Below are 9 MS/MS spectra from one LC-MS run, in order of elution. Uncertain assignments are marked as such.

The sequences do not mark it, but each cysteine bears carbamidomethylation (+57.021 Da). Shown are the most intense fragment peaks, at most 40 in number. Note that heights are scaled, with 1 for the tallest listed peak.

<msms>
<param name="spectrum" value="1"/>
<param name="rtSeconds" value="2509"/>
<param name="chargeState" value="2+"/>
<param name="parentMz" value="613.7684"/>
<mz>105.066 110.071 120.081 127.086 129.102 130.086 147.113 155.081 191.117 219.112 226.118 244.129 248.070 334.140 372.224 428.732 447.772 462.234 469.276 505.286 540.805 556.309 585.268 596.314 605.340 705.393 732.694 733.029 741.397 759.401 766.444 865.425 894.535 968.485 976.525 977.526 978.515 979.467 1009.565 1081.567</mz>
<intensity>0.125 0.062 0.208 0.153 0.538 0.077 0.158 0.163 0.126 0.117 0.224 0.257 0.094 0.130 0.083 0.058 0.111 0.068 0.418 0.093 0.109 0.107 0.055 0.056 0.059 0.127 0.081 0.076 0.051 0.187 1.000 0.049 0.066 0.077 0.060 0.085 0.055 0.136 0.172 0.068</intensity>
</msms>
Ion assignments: y1 = 147.113, y6 = 705.393, y7 = 865.425, y8 = 979.467, b2 = 248.070, y1-H2O = 129.102, y1-NH3 = 130.086
Candidate: SCNCPNIAYK
Probability correct: 0.90

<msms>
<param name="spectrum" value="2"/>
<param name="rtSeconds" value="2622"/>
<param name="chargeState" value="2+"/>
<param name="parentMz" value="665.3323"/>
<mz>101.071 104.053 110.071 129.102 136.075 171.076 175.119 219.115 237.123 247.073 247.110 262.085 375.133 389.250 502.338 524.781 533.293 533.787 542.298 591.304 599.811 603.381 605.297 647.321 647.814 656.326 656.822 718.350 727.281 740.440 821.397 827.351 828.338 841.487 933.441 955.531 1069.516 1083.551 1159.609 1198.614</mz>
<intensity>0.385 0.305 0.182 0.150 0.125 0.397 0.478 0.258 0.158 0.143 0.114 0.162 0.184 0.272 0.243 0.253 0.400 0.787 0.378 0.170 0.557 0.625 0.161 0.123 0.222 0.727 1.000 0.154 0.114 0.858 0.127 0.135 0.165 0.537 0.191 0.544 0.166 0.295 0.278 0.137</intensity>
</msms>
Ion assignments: y1 = 175.119, y3 = 389.250, y4 = 502.338, y5 = 603.381, y6 = 740.440, y7 = 841.487, y8 = 955.531, y9++ = 542.298, y10 = 1198.614, y10++ = 599.811, b2 = 247.073, b3 = 375.133, b6 = 727.281, y9-H2O++ = 533.293, y9-NH3++ = 533.787, y10-NH3++ = 591.304, parent-H2O++ = 656.326, parent-NH3++ = 656.822, Q immonium = 101.071, M immonium = 104.053, H immonium = 110.071
Candidate: MDQNTHTLTLR
Probability correct: 0.99

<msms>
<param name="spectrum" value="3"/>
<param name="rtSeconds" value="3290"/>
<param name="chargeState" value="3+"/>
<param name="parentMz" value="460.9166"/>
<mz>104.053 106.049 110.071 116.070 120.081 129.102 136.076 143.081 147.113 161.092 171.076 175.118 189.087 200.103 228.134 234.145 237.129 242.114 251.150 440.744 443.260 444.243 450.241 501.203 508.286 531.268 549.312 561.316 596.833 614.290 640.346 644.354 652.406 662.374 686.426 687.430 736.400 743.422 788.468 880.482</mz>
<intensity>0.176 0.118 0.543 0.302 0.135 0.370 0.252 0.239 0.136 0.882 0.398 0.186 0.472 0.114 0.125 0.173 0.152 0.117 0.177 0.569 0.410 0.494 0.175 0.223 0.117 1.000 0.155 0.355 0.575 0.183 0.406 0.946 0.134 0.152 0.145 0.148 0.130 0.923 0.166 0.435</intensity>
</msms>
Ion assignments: y1 = 175.118, y4 = 531.268, y5 = 644.354, y6 = 743.422, y7 = 880.482, y7++ = 440.744, y10++ = 561.316, y11++ = 596.833, y12++ = 640.346, b2 = 189.087, b2-H2O = 171.076, b3-H2O = 242.114, a2 = 161.092, int(AGA) = 200.103, int(LH) = 251.150, H immonium = 110.071
Candidate: TSAGALHVLPVCR
Probability correct: 0.99

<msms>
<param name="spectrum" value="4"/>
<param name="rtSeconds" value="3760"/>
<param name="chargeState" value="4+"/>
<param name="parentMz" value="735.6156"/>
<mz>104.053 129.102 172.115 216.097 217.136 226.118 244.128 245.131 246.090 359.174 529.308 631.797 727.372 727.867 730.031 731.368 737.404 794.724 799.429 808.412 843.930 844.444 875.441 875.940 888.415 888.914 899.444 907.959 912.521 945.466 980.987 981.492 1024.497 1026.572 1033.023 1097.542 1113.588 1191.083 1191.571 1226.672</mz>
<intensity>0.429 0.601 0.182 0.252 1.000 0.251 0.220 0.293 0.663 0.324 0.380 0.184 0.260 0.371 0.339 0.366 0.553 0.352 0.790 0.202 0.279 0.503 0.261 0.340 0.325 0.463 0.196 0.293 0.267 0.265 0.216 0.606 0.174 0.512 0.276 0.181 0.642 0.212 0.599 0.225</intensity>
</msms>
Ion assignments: y15++ = 875.441, y21++ = 1191.083, b2 = 245.131, b3 = 359.174, y1-H2O = 129.102, y2-NH3 = 244.128, a2 = 217.136, parent-NH3++++ = 731.368, M immonium = 104.053, y15++ isotope = 875.940
Candidate: MINTVSTESNLSGLNKEDFQKDINNK
Probability correct: 0.60
Other possibilities: anything else 0.40

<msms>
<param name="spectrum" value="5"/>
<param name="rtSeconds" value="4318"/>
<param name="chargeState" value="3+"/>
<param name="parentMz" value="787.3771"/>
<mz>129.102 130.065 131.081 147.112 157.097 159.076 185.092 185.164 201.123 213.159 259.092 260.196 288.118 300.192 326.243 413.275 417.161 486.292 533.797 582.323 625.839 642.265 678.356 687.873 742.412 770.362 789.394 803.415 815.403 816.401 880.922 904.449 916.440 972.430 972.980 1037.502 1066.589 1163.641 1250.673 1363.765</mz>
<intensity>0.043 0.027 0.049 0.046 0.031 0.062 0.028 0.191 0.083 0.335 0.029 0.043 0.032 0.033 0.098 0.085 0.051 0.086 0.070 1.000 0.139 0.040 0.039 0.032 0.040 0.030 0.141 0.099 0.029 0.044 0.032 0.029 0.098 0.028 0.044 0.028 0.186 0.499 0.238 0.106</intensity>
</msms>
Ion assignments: y1 = 147.112, y2 = 260.196, y7 = 815.403, b2 = 159.076, b3 = 288.118, b4 = 417.161, y1-H2O = 129.102, a2 = 131.081
Candidate: SAEEIAEIEKACDVTADMHIK
Probability correct: 0.90

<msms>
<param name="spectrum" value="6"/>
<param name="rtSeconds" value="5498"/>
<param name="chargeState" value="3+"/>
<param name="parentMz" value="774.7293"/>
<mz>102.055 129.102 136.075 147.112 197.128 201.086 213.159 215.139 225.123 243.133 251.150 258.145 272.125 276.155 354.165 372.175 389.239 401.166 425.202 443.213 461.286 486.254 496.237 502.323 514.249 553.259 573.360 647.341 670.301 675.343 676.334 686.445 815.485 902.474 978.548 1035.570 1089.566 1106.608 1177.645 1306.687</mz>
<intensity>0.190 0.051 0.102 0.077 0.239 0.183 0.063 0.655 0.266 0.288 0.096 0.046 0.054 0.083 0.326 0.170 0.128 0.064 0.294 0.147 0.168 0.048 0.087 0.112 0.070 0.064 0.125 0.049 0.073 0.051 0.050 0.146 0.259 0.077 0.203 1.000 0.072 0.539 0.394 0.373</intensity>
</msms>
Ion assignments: b2 = 251.150, b4 = 461.286, b8 = 902.474, E immonium = 102.055, Y immonium = 136.075
Candidate: HLPIPQSEIDAAQGTLIQNNY
Probability correct: 0.60
Other possibilities: anything else 0.40
Looks chimeric with: EIEAAGYELALLEK, 2+, precursor 774.91. Ions: y1 = 147.112, b2 = 243.133, y2 = 276.155, b3 = 372.175, y3 = 389.239, b4 = 443.213, y4 = 502.323, b5 = 514.249, y5 = 573.360, y6 = 686.445, y7 = 815.485, y8 = 978.548, y9 = 1035.570, y10 = 1106.608, y11 = 1177.645, y12 = 1306.687

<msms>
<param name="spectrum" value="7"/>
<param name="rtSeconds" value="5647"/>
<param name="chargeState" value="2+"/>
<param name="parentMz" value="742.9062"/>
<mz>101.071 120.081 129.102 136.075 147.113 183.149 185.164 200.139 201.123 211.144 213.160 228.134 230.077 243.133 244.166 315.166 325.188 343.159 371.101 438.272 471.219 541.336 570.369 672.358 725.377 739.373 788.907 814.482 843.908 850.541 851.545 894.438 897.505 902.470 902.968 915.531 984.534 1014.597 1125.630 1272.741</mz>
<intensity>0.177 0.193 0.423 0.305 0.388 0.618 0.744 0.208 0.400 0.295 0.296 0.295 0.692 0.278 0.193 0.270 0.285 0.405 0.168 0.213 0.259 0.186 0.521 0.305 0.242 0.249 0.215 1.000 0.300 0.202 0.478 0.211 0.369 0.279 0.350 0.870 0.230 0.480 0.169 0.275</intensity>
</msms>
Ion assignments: y1 = 147.113, y7 = 814.482, y8 = 915.531, y9 = 1014.597, b3 = 230.077, b4 = 343.159, b5 = 471.219, y1-H2O = 129.102, y10-NH3 = 1125.630, a4 = 315.166, int(GGL) = 228.134, Q immonium = 101.071, F immonium = 120.081
Candidate: DGGLQVTPFPVNIK
Probability correct: 0.99

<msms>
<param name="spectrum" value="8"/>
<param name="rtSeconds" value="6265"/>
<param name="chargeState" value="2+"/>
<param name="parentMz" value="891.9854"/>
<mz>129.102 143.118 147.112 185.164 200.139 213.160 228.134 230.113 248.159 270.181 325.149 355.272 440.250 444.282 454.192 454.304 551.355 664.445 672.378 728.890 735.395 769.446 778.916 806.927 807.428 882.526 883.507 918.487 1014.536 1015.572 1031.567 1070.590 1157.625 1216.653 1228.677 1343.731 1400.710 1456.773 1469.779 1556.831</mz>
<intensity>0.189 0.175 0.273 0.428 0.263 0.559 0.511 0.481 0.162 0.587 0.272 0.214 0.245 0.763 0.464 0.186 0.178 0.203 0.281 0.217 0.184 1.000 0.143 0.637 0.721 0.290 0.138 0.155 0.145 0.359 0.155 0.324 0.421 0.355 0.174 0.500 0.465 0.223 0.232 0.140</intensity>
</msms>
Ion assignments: y1 = 147.112, y2 = 248.159, y4 = 444.282, y7 = 769.446, y8 = 882.526, y10 = 1070.590, y11 = 1157.625, y14 = 1400.710, b2 = 213.160, b3 = 270.181, b11 = 1014.536, y1-H2O = 129.102, a2 = 185.164, int(GIG) = 228.134
Candidate: VLGIGDASGMLPIDPVTK
Probability correct: 0.99

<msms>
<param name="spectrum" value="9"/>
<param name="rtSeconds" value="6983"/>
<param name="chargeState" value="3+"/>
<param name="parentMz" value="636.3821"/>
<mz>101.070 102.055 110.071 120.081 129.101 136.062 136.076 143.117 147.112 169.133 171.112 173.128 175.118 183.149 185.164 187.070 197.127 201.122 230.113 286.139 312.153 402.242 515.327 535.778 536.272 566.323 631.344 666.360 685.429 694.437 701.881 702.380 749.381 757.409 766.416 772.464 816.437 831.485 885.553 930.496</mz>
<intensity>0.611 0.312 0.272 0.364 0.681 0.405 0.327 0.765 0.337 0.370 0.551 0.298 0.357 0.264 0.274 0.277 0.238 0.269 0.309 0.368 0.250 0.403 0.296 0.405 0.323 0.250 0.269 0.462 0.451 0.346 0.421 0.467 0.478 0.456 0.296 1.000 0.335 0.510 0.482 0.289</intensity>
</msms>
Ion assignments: y1 = 175.118, y3 = 402.242, y4 = 515.327, y6 = 685.429, y7 = 772.464, y8 = 885.553, Q immonium = 101.070, E immonium = 102.055
Candidate: LAQELGISPILSGLLVQR
Probability correct: 0.90

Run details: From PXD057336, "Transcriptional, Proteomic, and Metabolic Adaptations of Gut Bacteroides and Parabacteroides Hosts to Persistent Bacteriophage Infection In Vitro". For digestion, trypsin was used. The spectra come from Orbitrap Exploris 480, and fragmentation was by HCD.